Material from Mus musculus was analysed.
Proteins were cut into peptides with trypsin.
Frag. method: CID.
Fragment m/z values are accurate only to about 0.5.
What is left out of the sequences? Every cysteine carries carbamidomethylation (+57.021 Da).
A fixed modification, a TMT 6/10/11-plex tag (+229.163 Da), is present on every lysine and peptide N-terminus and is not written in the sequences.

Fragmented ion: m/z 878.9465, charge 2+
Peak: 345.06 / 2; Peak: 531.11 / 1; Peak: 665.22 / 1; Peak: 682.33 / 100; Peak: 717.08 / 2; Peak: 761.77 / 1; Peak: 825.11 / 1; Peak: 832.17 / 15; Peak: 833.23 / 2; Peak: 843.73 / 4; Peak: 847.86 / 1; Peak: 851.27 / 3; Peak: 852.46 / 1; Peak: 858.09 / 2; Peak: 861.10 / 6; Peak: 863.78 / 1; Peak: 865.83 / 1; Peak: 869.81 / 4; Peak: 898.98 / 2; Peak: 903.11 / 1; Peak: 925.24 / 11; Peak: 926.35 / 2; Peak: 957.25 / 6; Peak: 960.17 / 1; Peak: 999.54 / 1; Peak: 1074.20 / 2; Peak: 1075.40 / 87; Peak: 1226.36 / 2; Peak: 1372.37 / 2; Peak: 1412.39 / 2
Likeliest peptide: DWWDAGDPSLPIR
Certainty: 99%
Modifications: only the fixed ones; Molecular formula: C78[13C]4H118N19[15N]O23; Calculated mass: 1755.8783 Da; Precursor error: +0.1 ppm; Backbone bonds with an ion: 6 of 12; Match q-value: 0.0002; Species: Mus musculus; Order not fixed by the main ion series: A5-G6, P8-L10, P11-R13
Fragment matches: 682.33 is y6 | 925.24 is y9 | 1412.39 is y12 | 717.08 is b3 | 832.17 is b4 | 960.17 is b6 | 1075.40 is b7 | 1372.37 is b10 | 869.81 is parent-H2O^2+ | 833.23 is b4 isotope | 926.35 is y9 isotope